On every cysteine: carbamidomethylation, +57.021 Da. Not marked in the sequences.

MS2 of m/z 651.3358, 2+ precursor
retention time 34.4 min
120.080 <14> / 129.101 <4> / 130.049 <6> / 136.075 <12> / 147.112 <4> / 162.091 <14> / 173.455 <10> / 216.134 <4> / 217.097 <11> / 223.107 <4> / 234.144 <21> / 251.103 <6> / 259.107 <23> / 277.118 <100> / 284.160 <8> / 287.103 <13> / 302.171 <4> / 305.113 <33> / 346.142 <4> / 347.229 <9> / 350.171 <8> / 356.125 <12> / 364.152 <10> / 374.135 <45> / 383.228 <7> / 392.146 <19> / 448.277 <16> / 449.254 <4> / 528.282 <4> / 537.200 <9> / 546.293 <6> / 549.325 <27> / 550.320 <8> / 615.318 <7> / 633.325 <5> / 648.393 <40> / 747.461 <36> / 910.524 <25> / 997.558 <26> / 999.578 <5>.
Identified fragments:
y1 +K	147.112
y2 +S	234.144
y3 +I	347.229
y4 +T	448.277
y5 +T	549.325
y6 +V	648.393
y7 +V	747.461
y8 +Y	910.524
b3 +DFE	392.146
y1-H2O	129.101
y2-H2O	216.134
b3-H2O	374.135
b4-H2O	537.200
a3	364.152
FE-H2O internal	259.107
FE internal	277.118
VTT-H2O internal	284.160
VTT internal	302.171
imm(F)	120.080
imm(Y)	136.075
Matches:
1. DFEYVVTTISK (0.99)
Mods: none
Error: +1.5 ppm
Cleavages seen: 8 of 10
Neutral mass: 1300.657 Da

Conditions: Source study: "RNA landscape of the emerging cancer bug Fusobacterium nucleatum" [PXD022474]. This one is from Fusobacterium nucleatum subsp. nucleatum ATCC 23726. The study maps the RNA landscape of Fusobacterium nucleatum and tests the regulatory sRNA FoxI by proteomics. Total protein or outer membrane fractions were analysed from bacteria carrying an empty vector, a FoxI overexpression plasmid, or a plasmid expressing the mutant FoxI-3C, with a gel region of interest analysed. The sample: strain: ATCC 23726. Protein digestion was performed with trypsin. Which instrument and fragmentation? Orbitrap Fusion and HCD.